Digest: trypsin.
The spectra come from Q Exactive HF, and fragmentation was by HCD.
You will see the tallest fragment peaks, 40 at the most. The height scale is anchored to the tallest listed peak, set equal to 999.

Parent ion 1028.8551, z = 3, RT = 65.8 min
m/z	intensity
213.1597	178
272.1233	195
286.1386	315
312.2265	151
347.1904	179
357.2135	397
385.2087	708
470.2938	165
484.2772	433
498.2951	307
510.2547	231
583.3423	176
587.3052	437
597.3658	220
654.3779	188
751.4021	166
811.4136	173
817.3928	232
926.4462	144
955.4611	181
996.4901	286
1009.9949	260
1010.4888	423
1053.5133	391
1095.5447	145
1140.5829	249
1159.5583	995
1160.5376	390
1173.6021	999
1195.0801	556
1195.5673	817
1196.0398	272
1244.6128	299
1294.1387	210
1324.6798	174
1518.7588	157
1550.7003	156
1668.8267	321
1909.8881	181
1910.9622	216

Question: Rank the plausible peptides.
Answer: {"IGDVIVVAPDSPQSGMGHAITLDSTLYAEK": "secure, 99%"}

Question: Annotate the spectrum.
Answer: {"y3": 347.1904, "y4": 510.2547, "y7": 811.4136, "y8": 926.4462, "y10": 1140.5829, "y12": 1324.6798, "y14": 1518.7588, "y19++": 1009.9949, "y20++": 1053.5133, "y22++": 1159.5583, "y23++": 1195.0801, "y24++": 1244.6128, "y25++": 1294.1387, "b3": 286.1386, "b4": 385.2087, "b5": 498.2951, "b6": 597.3658, "a4": 357.2135, "a5": 470.2938, "internal-VI": 213.1597, "internal-GDV": 272.1233, "internal-VIV": 312.2265, "y19++ 13C": 1010.4888}

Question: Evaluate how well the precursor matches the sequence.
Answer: The error is -1.6 ppm relative to the theoretical m/z of 1028.8568.

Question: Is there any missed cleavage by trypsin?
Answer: No site was missed.

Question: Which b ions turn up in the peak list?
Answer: b3, b4, b5 and b6.

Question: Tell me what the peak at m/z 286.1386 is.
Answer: For m/z 286.1386, the assignment is b3: the first 3 residues (IGD), charge 1+.